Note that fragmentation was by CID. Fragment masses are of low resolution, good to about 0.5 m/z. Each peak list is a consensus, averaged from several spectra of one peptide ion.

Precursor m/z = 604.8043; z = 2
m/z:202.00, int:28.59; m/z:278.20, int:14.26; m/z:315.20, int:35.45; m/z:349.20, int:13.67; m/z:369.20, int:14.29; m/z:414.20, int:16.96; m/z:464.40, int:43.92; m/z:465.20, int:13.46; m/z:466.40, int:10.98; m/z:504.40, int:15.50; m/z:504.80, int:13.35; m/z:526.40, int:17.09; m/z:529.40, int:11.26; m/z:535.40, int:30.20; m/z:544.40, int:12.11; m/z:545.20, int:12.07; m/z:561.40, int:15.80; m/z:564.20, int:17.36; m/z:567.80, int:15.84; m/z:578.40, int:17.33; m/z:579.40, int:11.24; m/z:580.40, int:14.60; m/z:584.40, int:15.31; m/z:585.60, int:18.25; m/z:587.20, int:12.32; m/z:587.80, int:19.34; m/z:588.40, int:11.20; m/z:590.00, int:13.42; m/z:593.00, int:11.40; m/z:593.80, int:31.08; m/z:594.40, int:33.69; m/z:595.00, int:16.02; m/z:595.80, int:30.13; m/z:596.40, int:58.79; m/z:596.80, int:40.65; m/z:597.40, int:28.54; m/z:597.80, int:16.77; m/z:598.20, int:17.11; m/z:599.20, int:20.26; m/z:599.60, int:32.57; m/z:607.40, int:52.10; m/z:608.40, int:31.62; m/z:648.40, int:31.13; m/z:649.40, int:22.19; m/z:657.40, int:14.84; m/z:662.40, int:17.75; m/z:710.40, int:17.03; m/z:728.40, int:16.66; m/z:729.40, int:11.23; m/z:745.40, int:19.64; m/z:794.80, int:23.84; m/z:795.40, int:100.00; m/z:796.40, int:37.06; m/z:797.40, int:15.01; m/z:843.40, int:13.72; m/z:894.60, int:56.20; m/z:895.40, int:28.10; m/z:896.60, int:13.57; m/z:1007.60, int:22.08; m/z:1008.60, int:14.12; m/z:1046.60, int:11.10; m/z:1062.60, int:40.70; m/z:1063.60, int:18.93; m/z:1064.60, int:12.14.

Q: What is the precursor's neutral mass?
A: That works out to 1207.594 Da: (m/z − 1.00728) × 2.

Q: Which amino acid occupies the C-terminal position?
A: K (lysine).

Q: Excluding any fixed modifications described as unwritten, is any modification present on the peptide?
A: Yes - oxidation on M5.

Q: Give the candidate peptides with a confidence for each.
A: SNLVM[Oxidation]IADAMK, probability 99%

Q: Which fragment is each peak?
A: y7 = 795.40 | y8 = 894.60 | y4 = 464.40 | b10 = 1062.60 | y7 13C = 796.40 | b3 = 315.20 | y6 = 648.40 | y5 = 535.40 | p-H2O(2+) = 595.80 | b2 = 202.00 | y8 13C = 895.40 | y9 = 1007.60 | b7 = 745.40 | b10 13C = 1063.60 | b4 = 414.20 | b7-NH3 = 728.40 | b5 or y10(2+) = 561.40 | y9(2+) = 504.40 | b6-NH3 = 657.40 | y2 = 278.20 | y9 13C = 1008.60 | b8-NH3 = 843.40 | y3 = 349.20 | y4 13C = 465.20 | b5-NH3 = 544.40

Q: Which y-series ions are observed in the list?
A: y2, y3, y4, y5, y6, y7, y8 and y9.

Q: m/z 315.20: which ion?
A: Ion: b3. m/z: 315.20. Corresponds to the first 3 residues (SNL), charge 1+.

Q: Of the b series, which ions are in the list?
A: b2, b3, b4, b7 and b10.